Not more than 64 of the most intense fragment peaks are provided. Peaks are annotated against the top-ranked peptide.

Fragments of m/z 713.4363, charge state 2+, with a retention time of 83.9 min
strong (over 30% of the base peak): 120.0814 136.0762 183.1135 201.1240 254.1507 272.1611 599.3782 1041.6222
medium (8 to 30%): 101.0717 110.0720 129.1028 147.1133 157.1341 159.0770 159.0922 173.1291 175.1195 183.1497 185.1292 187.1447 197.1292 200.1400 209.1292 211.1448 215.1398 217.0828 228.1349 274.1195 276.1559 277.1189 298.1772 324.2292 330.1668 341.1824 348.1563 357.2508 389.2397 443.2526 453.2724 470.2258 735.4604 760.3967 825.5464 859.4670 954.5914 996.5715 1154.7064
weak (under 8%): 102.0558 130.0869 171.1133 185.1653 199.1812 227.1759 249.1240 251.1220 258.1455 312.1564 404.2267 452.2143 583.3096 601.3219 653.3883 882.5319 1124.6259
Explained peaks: 147.1133 = y1; 276.1559 = y2; 389.2397 = y3; 599.3782 = y5; 825.5464 = y7; 954.5914 = y8; 1041.6222 = y9; 1154.7064 = y10; 201.1240 = b2; 272.1611 = b3; 601.3219 = b6; 129.1028 = y1-H2O; 130.0869 = y1-NH3; 258.1455 = y2-H2O; 183.1135 = b2-H2O; 254.1507 = b3-H2O; 583.3096 = b6-H2O; 173.1291 = a2; 157.1341 = int. AI-CO; 159.0770 = int. SA; 183.1497 = int. LP-CO; 185.1292 = int. AI; 199.1812 = int. IL-CO; 211.1448 = int. LP; 217.0828 = int. SE; 227.1759 = int. IL; 312.1564 = int. ISE-H2O; 324.2292 = int. ILP; 330.1668 = int. ISE; 443.2526 = int. ISEI; 453.2724 = int. EILP; 102.0558 = immonium E
Top candidate: ISAISEILPLLEK
Certainty: confident, 99%
Precursor error: +6.3 ppm
Intensity explained: 65%
Bonds covered: 9 of 12
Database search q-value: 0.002

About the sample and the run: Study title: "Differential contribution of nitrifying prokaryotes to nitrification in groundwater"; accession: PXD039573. The sample: material: groundwater filter biomass (0.2 µm); setting: karstic carbonate rock aquifer groundwater; extract: phenol-chloroform protein extract, in-gel tryptic digest. Proteins were subjected to digestion with trypsin. How were the spectra acquired? On Q Exactive HF, using HCD.